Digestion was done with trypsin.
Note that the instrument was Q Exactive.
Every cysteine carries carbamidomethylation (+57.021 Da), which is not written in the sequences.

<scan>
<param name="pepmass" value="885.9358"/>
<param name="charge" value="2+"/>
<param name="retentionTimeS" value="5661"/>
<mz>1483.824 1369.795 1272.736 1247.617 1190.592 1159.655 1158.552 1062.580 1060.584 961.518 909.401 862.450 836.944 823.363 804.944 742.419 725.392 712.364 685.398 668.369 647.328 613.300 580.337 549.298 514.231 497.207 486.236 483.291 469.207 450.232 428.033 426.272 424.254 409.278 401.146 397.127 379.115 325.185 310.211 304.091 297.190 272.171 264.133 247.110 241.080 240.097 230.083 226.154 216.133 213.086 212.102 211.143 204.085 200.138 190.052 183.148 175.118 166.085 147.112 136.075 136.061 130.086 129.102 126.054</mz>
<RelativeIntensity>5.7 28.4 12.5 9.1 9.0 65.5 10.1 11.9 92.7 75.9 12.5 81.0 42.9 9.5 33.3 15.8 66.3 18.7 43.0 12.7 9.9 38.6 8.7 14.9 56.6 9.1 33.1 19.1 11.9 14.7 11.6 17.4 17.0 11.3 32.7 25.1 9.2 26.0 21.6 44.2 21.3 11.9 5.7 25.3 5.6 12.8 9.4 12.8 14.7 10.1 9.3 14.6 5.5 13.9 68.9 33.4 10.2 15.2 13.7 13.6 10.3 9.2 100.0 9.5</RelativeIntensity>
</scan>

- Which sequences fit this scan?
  {"[Acetyl]-M[Oxidation]NPIVVVHGGGAGPIS[Phospho]K": 0.99}

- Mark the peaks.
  {"129.102": "y1-H2O", "1060.584": "y12-H3PO4", "862.450": "y10-H3PO4", "961.518": "y11-H3PO4", "190.052": "b1", "725.392": "y9-H3PO4", "1159.655": "y13-H3PO4", "514.231": "b4", "304.091": "b2", "685.398": "y15-H3PO4²⁺", "836.944": "precursor-H3PO4²⁺", "613.300": "b5", "183.148": "internal PI-CO", "486.236": "a4", "401.146": "b3", "1369.795": "y15-H3PO4", "325.185": "internal NPI", "310.211": "internal PIV", "483.291": "y5-H3PO4", "712.364": "b6", "426.272": "y4-H3PO4", "424.254": "internal NPIV", "742.419": "y16-H3PO4²⁺", "549.298": "b5-CH4SO", "216.133": "y2-H3PO4", "450.232": "b4-CH4SO", "211.143": "internal PI", "147.112": "y1", "240.097": "b2-CH4SO", "668.369": "y8-H3PO4", "1272.736": "y14-H3PO4", "409.278": "internal PIVV", "1158.552": "y12", "823.363": "y9", "212.102": "internal NP", "130.086": "y1-NH3", "497.207": "b4-NH3", "1247.617": "b13", "1190.592": "b12", "580.337": "y13-H3PO4²⁺", "1483.824": "y16-H3PO4"}

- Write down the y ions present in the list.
  y1, y9 and y12.

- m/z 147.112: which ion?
  The peak at m/z 147.112 is y1: the last residue (K), charge 1+.